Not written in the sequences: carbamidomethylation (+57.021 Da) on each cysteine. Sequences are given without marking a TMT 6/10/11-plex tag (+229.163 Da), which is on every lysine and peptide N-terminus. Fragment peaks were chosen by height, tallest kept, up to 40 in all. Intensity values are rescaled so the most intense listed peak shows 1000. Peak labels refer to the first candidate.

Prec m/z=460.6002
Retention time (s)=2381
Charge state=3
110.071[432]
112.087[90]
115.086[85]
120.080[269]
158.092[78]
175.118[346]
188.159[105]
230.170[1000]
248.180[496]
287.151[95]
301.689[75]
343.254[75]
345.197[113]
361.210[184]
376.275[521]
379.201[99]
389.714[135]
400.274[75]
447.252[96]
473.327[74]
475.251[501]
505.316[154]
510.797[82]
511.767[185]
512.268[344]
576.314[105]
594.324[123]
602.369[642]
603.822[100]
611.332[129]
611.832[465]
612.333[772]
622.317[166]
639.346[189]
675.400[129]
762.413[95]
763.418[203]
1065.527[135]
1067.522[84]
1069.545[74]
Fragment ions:
  112.087 imm R-17
  120.080 imm F
  230.170 whole tag
  301.689 y3(2+)
  361.210 b1
  376.275 y1
  389.714 b4(2+)
  475.251 b2
  505.316 y2
  594.324 a3
  602.369 y3
  622.317 b3
Candidate: MNFRPEK (prob. 0.98)
PTMs: only the fixed ones; Chemical formula: C56[13C]8H104N14[15N]2O15S; Calculated monoisotopic mass: 1378.7797 Da; Matched intensity: 42%; Source protein: Prolyl endopeptidase-like (Prepl, Q8C167); Precursor neutral mass: 1378.779 Da; Order taken from the database: none

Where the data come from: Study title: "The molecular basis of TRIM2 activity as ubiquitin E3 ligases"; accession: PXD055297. The study covers Homo sapiens and Mus musculus. Experimental condition: method: TMT isobaric labelling, high pH reversed-phase fractionation, nanoLC-MS/MS DDA; fraction: fraction 3. The proteins underwent trypsin digestion. Fragmentation technique: HCD.